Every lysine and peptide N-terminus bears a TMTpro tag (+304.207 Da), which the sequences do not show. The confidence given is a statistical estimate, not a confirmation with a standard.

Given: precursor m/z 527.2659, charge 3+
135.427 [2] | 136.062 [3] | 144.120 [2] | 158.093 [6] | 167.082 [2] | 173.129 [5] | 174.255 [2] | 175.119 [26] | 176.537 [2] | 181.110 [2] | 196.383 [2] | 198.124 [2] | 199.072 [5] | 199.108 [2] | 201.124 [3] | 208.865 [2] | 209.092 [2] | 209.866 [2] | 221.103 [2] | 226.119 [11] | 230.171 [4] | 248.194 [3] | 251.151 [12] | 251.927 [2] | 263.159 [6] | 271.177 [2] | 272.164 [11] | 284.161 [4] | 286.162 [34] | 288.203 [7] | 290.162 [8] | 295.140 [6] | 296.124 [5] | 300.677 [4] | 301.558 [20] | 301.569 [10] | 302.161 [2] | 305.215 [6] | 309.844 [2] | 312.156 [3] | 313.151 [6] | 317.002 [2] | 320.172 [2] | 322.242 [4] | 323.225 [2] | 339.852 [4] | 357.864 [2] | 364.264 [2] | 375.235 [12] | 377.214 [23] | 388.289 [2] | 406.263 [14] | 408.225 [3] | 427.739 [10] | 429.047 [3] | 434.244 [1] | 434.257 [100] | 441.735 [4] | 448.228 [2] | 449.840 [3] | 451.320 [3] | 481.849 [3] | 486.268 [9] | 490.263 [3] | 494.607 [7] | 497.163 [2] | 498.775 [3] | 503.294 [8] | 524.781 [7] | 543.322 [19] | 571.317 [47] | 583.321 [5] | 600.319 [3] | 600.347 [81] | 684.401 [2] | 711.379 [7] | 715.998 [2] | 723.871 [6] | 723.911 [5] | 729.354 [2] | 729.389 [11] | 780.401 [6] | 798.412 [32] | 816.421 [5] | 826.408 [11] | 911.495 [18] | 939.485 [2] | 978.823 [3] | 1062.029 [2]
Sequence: EHLS[+79.9663]EPQSLR, probability 99%
Modifications: phosphorylation on S4
Monoisotopic mass: 1578.7728 Da
Precursor mass error: +2.0 ppm
Explained intensity: 71%
Bond coverage: 9 of 9
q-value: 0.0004
Residues whose order the peaks leave open: none
Peaks accounted for:
434.257 → b1
600.347 → y5
571.317 → b2
286.162 → b2²⁺
798.412 → y7-H3PO4
175.119 → y1
377.214 → b4-H3PO4²⁺
543.322 → a2
911.495 → y8-H3PO4
406.263 → a1
375.235 → y3
251.151 → int HL
729.389 → y6
226.119 → int PQ
486.268 → y4-NH3
503.294 → y4
711.379 → y6-H2O
494.607 → precursor-H3PO4³⁺
288.203 → y2
524.781 → y9-H3PO4²⁺
158.093 → y1-NH3
305.215 → cleaved tag
295.140 → int PQS-H2O
313.151 → int PQS
173.129 → int SL-CO
583.321 → y5-NH3
441.735 → b5-H3PO4²⁺
300.677 → y5²⁺
201.124 → int SL
490.263 → b6-H3PO4²⁺
684.401 → b3
271.177 → y2-NH3
198.124 → int PQ-CO

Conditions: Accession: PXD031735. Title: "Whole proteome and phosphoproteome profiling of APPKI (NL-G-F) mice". The biological source of the sample is Mus musculus. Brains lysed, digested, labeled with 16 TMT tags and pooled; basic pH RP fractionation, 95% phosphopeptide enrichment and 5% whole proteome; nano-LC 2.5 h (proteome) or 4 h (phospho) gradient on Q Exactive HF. Sample details: material: brain. Proteins were digested with trypsin. Spectra were acquired by HCD fragmentation; the instrument was Q Exactive HF.